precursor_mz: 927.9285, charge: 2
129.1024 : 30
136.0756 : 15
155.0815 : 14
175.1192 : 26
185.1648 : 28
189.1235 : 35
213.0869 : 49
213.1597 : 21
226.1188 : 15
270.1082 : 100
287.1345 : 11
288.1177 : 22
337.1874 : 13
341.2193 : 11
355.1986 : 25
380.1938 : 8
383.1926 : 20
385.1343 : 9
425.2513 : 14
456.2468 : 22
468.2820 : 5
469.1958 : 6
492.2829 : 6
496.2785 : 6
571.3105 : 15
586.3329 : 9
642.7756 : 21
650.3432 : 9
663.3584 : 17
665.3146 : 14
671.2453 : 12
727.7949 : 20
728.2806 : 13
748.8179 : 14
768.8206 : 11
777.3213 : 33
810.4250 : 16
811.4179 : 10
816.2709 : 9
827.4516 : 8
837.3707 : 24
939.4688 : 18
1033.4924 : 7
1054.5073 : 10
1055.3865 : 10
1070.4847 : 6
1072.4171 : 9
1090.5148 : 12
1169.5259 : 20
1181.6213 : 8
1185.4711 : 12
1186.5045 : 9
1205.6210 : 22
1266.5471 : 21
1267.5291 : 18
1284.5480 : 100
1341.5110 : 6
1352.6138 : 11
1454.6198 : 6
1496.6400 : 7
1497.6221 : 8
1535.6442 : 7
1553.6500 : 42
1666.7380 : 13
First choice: VLQQGHFEDDDPDGLLG
Confidence in the match: very strong
Lower-ranked matches: -
Mods: none
Elemental formula: C80H119N21O30
Intensity explained: 60%
Bond coverage: 10 of 16
Organism: Mus musculus
Order not shown by the fragments: V1-L2, Q4-H6, P12-D13, L16-G17
Fragment annotation: y2 = 189.12; y6 = 571.31; b2 = 213.16; b3 = 341.22; b6 = 663.36; b7 = 810.43; b8 = 939.47; b10 = 1169.53; b11 = 1284.55; b11 2+ = 642.78; b13 = 1496.64; b13 2+ = 748.82; b14 = 1553.65; b14 2+ = 777.32; b15 = 1666.74; y5-H2O = 456.25; y14-NH3 = 1497.62; b11-H2O = 1266.55; b11-NH3 = 1267.53; b14-H2O = 1535.64; b14-NH3 2+ = 768.82; a2 = 185.16; internal-DP = 213.09; internal-PDG = 270.11; internal-PDGL = 383.19; internal-DPDG = 385.13; internal-PDGLL = 496.28

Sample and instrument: The origin of the sample is Mus musculus. The study asks how the Xist-binding protein SPEN mediates gene silencing during X-chromosome loss of activity in mouse embryos and embryonic stem cells. Proteomics after GFP-trap pull-down from nuclear extracts was used to identify protein partners of SPEN's SPOC domain. Proteolysis: trypsin. How were the spectra acquired? On Q Exactive HF-X, using HCD.